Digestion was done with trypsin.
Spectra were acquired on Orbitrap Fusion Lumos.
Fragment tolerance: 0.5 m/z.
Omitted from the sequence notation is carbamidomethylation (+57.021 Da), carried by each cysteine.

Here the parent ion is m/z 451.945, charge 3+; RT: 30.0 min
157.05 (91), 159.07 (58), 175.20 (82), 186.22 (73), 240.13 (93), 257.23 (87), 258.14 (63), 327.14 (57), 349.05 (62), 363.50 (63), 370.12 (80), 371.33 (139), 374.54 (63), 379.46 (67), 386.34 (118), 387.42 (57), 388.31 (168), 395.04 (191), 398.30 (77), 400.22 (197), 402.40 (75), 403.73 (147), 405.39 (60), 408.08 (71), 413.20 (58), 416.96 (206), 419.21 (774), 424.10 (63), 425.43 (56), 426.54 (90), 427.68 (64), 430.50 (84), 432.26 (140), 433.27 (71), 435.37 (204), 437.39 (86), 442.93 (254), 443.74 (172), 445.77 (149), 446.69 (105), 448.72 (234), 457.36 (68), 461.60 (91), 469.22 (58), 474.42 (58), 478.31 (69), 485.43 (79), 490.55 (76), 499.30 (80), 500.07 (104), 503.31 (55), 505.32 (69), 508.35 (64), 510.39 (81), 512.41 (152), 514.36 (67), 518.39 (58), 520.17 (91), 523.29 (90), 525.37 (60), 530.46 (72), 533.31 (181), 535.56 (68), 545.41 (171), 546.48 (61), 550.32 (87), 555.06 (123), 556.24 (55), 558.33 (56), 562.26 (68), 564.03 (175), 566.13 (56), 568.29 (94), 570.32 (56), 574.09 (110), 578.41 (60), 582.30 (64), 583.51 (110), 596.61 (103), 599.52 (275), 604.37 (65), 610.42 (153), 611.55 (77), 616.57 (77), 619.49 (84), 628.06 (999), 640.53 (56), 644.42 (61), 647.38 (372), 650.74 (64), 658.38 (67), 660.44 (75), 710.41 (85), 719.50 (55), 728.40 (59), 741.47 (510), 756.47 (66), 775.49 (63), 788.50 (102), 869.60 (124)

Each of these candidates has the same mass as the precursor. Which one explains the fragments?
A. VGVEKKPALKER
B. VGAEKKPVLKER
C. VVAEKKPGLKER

Pick B, VGAEKKPVLKER.

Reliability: 0.99
Peak assignments:
b2 or y1-H2O: 157.05
y1: 175.20
y6++: 371.33
y10+++: 400.22
y11+++: 419.21
y3: 432.26
y7++: 435.37
b5: 485.43
y4: 545.41
y4 iso1: 546.48
y9++: 564.03
y10++: 599.52
y11++: 628.06
y5: 644.42
b7: 710.41
y6: 741.47
y7: 869.60